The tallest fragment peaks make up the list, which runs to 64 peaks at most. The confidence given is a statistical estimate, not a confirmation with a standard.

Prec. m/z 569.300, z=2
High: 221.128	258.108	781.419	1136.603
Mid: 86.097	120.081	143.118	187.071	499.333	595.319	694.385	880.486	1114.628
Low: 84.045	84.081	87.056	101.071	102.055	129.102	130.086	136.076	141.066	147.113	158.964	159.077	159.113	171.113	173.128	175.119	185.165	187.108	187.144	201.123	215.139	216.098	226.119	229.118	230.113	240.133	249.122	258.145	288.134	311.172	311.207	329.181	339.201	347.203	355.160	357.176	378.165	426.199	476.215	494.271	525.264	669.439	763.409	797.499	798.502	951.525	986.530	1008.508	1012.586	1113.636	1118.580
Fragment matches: 781.419 (y7), 258.108 (b3), 221.128 (int. TF-CO), 595.319 (y5), 120.081 (Imm-F), 187.071 (b2), 694.385 (y6), 880.486 (y8), 143.118 (int. AV-CO), 329.181 (a4), 175.119 (y1), 249.122 (int. TF), 173.128 (int. VT-CO), 201.123 (int. VT), 951.525 (y9), 525.264 (b6-H2O), 187.108 (int. VS), 171.113 (int. AV), 494.271 (y4), 159.077 (a2), 230.113 (a3), 426.199 (b5-H2O), 357.176 (b4), 159.113 (int. VS-CO), 347.203 (y3), 763.409 (y7-H2O), 240.133 (int. AVS-H2O), 258.145 (int. AVS)
Putative IDs: {"ADAVSVTFTAR": "99%"}
Mods: none
Intensity explained: 64%
Bond coverage: 8 of 10
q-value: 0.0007
Protein: Putative Surface associated S-layer protein (NCAV_0187, A0A2K5AP30)
Residues: 740-750
Precursor neutral mass: 1136.585 Da
Specificity: one end was not made by the enzyme
Order not fixed by the main ion series: A1-D2, T9-A10

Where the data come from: Source species: Candidatus Nitrosocaldus cavascurensis. The sample: material: cell membrane fraction; medium: freshwater medium with 1 mM ammonium chloride and 1 mM pyruvate; setting: bioreactor batch culture at 68 °C, pH 7.0; extract: n-dodecyl-beta-D-maltoside solubilized membrane proteins, blue-native PAGE gel bands. Proteolysis was carried out with trypsin. The instrument was Q Exactive HF. Peaks come from MaxQuant's processed lists, in which most multiply charged fragments are given as 1+.